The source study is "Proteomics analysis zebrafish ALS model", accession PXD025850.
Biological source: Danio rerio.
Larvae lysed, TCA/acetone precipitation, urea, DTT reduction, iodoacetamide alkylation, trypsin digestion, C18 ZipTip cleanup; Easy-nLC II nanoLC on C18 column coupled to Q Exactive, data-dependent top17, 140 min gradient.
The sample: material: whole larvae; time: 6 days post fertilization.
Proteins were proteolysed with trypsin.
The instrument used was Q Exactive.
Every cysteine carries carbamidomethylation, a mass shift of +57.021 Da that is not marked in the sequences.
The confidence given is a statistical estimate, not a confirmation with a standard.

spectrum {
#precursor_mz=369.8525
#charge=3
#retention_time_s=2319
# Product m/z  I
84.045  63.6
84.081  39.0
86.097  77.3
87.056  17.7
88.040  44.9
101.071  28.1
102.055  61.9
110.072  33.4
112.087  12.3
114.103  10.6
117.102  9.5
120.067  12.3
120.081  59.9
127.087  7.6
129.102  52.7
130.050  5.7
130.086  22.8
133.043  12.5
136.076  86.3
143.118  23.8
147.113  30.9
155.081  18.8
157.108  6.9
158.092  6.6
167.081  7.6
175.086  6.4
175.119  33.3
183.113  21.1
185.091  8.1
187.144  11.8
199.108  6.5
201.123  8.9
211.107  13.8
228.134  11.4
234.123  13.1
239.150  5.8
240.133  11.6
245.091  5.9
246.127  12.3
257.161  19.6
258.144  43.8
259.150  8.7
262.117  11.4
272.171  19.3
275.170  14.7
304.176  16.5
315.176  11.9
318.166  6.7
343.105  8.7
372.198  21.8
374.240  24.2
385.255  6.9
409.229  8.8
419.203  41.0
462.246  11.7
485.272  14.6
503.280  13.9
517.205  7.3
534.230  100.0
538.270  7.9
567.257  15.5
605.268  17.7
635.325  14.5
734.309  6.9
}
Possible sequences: {"RFDDAEVQK": 0.99}
PTMs: none | Chemical formula: C47H74N14O17 | Cleavages seen: 7 of 8 | Protein: Stress-70 protein, mitochondrial (hspa9, Q5XJ12) | Organism: Danio rerio | Neutral mass: 1106.536 Da | Order not fixed by the main ion series: R1-F2
Annotation: 534.230 = b4; 84.045 = immonium E-H2O; 102.055 = immonium E; 120.081 = immonium F; 129.102 = y1-H2O; 88.040 = immonium D; 258.144 = y2-NH3; 419.203 = b3; 84.081 = immonium K-NH3; 147.113 = y1; 101.071 = immonium Q; 374.240 = y3; 130.086 = y1-NH3; 257.161 = y2-H2O; 605.268 = b5; 304.176 = b2; 275.170 = y2; 485.272 = y4-H2O; 503.280 = y4; 112.087 = immonium R-NH3; 517.205 = b4-NH3; 734.309 = b6